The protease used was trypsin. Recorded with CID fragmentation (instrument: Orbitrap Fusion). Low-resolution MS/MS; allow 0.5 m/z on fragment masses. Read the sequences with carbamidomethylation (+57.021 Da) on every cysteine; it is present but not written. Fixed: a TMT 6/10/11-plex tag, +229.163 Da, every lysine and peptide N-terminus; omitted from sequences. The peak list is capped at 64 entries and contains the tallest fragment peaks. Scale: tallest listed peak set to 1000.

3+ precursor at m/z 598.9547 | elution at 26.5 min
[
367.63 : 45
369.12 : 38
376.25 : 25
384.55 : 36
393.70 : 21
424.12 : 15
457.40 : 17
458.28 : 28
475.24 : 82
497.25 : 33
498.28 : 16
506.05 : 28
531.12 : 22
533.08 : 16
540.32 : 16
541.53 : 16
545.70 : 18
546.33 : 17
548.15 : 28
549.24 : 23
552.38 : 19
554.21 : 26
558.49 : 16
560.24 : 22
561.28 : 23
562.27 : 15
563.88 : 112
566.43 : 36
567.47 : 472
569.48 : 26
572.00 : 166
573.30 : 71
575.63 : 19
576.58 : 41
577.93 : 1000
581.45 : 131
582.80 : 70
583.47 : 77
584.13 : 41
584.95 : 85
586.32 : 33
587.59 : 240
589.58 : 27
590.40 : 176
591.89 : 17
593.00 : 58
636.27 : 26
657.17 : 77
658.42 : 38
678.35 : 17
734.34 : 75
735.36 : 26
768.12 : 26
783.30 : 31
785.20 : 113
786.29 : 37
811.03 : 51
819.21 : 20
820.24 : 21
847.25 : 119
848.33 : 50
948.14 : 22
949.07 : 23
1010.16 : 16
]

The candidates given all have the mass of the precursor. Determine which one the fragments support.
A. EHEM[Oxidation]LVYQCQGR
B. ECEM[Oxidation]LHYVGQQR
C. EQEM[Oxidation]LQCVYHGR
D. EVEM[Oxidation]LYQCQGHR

Choice D (EVEM[Oxidation]LYQCQGHR). Matching the b and y ions to the spectrum gives 1 for A, 2 for B, 3 for C and 12 for D.

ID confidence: 0.99
Fragment matches: 369.12 -> y(3) +GHR, 497.25 -> y(4) +Q, 657.17 -> y(5) +C, 785.20 -> y(6) +Q, 531.12 -> y(8)^2 +LY, 458.28 -> b(2) +EV, 734.34 -> b(4) +EM[Oxidation], 847.25 -> b(5) +L, 811.03 -> b(11)^2, 735.36 -> b(4) 13C, 786.29 -> y(6) 13C, 848.33 -> b(5) 13C